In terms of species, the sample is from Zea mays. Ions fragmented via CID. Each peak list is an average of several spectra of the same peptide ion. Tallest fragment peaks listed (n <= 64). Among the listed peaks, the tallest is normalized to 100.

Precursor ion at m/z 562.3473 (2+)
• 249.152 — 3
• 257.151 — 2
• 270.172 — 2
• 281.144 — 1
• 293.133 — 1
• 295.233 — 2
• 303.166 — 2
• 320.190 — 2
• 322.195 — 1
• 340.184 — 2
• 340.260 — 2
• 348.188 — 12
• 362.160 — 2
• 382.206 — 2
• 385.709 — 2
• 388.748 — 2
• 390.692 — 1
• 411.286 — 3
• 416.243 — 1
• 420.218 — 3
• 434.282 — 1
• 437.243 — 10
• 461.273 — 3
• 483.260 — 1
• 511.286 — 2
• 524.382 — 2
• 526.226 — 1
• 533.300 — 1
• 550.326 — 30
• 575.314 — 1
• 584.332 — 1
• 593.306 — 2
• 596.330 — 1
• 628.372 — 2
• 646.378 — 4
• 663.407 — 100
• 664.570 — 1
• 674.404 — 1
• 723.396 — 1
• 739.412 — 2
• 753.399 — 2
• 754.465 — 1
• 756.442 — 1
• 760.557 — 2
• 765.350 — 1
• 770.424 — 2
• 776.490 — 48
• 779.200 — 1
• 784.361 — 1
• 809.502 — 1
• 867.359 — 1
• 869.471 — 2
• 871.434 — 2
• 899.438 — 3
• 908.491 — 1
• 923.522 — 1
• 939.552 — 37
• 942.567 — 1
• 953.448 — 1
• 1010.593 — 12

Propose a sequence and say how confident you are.
LAYIILYVR, probability 99%

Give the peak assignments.
a3	320.190
int(IIL)	340.260
b3	348.188
y6++	388.748
y3-NH3	420.218
y3	437.243
b4	461.273
y4-NH3	533.300
y4	550.326
y5-NH3	646.378
y5	663.407
y6	776.490
y7	939.552
y8	1010.593

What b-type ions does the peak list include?
b3 and b4.

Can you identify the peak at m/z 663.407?
At m/z 663.407: y5, corresponding to the last 5 residues (ILYVR), charge 1+.

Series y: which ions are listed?
y3, y4, y5, y6, y7 and y8.

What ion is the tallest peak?
The peak at m/z 663.407 comes from y5, that is, the last 5 residues (ILYVR), charge 1+.